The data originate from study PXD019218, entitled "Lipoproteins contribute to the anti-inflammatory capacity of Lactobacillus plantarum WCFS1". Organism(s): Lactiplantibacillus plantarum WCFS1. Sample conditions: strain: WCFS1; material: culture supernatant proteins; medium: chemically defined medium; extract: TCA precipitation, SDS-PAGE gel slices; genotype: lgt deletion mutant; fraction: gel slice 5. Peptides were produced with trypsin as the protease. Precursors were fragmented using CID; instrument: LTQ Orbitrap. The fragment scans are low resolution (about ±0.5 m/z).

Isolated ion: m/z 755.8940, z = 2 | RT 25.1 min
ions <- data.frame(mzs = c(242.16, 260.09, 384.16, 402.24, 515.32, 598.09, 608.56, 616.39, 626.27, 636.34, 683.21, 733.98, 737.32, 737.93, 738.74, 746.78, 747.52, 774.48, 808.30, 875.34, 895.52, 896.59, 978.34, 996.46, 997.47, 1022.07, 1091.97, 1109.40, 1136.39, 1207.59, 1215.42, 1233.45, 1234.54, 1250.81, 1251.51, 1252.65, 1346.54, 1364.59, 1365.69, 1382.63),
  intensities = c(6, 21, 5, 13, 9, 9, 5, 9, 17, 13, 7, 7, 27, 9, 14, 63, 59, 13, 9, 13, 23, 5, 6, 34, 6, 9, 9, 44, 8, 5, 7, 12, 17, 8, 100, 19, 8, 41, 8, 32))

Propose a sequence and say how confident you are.
1. KGTDLTSATFNDIK (high, 99%)

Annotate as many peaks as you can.
| m/z | ion |
|---|---|
| 260.09 | y2 +IK |
| 636.34 | y5 +FND |
| 737.32 | y6 +T |
| 808.30 | y7 +A |
| 895.52 | y8 +S |
| 996.46 | y9 +T |
| 1109.40 | y10 +L |
| 1382.63 | y13 +GTD |
| 402.24 | b4 |
| 515.32 | b5 +L |
| 616.39 | b6 +T |
| 774.48 | b8 +SA |
| 875.34 | b9 +T |
| 1136.39 | b11 +FN |
| 1251.51 | b12 +D |
| 626.27 | b12^2 |
| 1364.59 | b13 +I |
| 242.16 | y2-H2O |
| 978.34 | y9-H2O |
| 1207.59 | y11-NH3 |
| 384.16 | b4-H2O |
| 598.09 | b6-H2O |
| 1233.45 | b12-H2O |
| 1234.54 | b12-NH3 |
| 1346.54 | b13-H2O |
| 746.78 | prec-H2O^2 |
| 896.59 | y8 iso1 |
| 997.47 | y9 iso1 |
| 1252.65 | b12 iso1 |